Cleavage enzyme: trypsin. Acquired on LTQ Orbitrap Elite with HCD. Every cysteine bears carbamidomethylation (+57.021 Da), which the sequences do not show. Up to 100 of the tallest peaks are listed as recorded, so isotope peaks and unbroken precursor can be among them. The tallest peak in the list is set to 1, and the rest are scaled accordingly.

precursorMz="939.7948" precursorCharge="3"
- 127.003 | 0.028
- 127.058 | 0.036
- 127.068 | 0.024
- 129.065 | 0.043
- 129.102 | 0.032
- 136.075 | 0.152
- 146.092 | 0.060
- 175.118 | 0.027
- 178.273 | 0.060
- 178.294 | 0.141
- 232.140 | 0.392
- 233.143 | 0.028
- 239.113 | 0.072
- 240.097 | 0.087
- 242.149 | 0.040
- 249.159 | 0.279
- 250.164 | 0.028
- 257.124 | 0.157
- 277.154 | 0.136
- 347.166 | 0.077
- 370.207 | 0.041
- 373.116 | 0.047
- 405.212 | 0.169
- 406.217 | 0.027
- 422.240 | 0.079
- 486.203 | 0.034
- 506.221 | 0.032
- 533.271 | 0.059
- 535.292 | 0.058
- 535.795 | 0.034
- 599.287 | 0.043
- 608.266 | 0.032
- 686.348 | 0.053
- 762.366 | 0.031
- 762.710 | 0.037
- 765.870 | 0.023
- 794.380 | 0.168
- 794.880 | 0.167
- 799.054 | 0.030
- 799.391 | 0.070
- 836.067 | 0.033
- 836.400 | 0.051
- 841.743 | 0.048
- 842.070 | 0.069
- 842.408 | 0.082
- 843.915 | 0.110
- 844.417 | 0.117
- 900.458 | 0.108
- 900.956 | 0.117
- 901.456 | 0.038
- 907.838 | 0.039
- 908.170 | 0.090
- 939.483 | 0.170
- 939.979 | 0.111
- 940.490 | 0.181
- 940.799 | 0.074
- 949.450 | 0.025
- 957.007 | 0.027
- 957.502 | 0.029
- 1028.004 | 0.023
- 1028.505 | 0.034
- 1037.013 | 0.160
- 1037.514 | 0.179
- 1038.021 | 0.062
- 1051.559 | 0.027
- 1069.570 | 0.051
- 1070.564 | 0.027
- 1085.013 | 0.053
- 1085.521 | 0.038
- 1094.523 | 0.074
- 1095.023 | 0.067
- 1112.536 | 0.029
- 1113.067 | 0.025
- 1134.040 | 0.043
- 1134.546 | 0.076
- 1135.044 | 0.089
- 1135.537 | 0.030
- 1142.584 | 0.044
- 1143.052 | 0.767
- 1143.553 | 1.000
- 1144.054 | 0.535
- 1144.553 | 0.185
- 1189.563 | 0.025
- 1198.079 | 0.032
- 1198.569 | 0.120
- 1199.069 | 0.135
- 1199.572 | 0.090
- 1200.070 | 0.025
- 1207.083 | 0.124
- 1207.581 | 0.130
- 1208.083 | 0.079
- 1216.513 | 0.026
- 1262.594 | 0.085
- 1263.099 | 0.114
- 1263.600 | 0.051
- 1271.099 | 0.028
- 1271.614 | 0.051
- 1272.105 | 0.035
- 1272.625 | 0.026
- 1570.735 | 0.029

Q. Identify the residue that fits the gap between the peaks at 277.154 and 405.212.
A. The observed gap, 128.058, agrees with the residue mass of glutamine (Q), 128.059.

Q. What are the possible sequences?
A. YLQQPDCLLVGTNMDNRLPLEN[Deamidated]GR
Probability correct: 99%

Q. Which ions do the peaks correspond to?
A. imm. Y at 136.075, y_1 at 175.118, y_2 at 232.140, y_2 iso1 at 233.143, internal-LQ at 242.149, a_2 at 249.159, a_2 iso1 at 250.164, internal-QQ at 257.124, b_2 at 277.154, y_3 at 347.166, internal-LQQ at 370.207, internal-PDC at 373.116, b_3 at 405.212, b_3 iso1 at 406.217, internal-PDCL at 486.203, b_4 at 533.271, y_9++ at 535.292, y_9++ iso1 at 535.795, internal-PDCLL at 599.287, y_6 at 686.348, y_13++ at 765.870, y_14++ at 794.380, y_14++ iso1 at 794.880, y_15++ at 843.915, y_15++ iso1 at 844.417, y_16++ at 900.458, y_16++ iso1 at 900.956, y_16++ iso2 at 901.456, y_17++ at 957.007, y_17++ iso1 at 957.502, y_18-H2O++ at 1028.004, y_18-NH3++ at 1028.505, y_18++ at 1037.013, y_18++ iso1 at 1037.514, y_18++ iso2 at 1038.021, y_9-H2O at 1051.559, y_9 at 1069.570, y_9 iso1 at 1070.564, y_19++ at 1094.523, y_19++ iso1 at 1095.023, y_20-H2O++ at 1134.040, y_20-NH3++ at 1134.546, y_20-NH3++ iso1 at 1135.044, y_20-NH3++ iso2 at 1135.537, y_20++ at 1143.052, y_20++ iso1 at 1143.553, y_20++ iso2 at 1144.054, y_20++ iso3 at 1144.553, y_21-H2O++ at 1198.079, y_21-NH3++ at 1198.569, y_21-NH3++ iso1 at 1199.069, y_21-NH3++ iso2 at 1199.572, y_21-NH3++ iso3 at 1200.070, y_21++ at 1207.083, y_21++ iso1 at 1207.581, y_21++ iso2 at 1208.083, y_22-NH3++ at 1262.594, y_22-NH3++ iso1 at 1263.099, y_22-NH3++ iso2 at 1263.600, y_22++ at 1271.099, y_14-NH3 at 1570.735

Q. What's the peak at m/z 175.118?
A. For m/z 175.118, the assignment is y_1: the last residue (R), charge 1+.

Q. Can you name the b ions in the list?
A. b2, b3 and b4.

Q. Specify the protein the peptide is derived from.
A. Glycerol-3-phosphate phosphatase (Pgp, Q8CHP8), residues 187 to 210.

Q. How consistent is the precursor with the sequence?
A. Error +1.4 ppm vs. calculated m/z 939.7935.